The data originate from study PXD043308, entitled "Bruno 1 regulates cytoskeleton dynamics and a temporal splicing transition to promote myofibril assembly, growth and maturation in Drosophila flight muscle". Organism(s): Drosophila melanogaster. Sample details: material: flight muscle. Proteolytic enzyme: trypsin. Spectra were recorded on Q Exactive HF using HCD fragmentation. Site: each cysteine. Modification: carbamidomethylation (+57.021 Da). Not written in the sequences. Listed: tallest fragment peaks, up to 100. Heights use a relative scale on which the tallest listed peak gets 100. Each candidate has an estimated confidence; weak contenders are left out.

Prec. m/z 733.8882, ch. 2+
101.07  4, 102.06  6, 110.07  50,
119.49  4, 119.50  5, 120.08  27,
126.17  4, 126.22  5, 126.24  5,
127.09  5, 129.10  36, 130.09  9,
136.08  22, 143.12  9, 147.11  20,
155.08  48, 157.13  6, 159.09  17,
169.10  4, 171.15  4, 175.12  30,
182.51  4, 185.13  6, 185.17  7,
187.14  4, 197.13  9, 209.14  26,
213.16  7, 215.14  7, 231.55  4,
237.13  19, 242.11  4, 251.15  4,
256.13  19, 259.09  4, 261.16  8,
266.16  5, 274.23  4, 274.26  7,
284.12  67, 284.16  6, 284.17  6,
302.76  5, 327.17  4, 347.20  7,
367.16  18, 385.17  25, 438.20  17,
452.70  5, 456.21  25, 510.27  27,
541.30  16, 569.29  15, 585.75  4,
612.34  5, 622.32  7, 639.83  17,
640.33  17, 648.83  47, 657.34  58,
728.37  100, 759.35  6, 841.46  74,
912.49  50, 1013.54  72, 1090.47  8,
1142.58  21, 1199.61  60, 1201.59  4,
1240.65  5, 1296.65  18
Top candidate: VAPGETALAFYTAR
Probability correct: 99%
Close rivals: n/a
PTMs: none | Formula: C67H103N17O20 | Precursor error: +3.6 ppm | Explained intensity: 67% | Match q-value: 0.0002 | Protein's organism: Drosophila melanogaster | Observed mass: 1465.762 Da
Assignments: 175.12 y1 | 347.20 y3 | 510.27 y4 | 657.34 y5 | 728.37 y6 | 841.46 y7 | 912.49 y8 | 1013.54 y9 | 1142.58 y10 | 1199.61 y11 | 1296.65 y12 | 648.83 y12²⁺ | 639.83 y12-H2O²⁺ | 143.12 a2 | 127.09 internal PG-CO | 155.08 internal PG | 157.13 internal AL-CO | 169.10 internal AP | 185.13 internal AL | 284.12 internal PGE | 385.17 internal PGET | 456.21 internal PGETA | 569.29 internal PGETAL | 102.06 imm. E | 120.08 imm. F | 136.08 imm. Y | 640.33 y12-H2O²⁺ iso1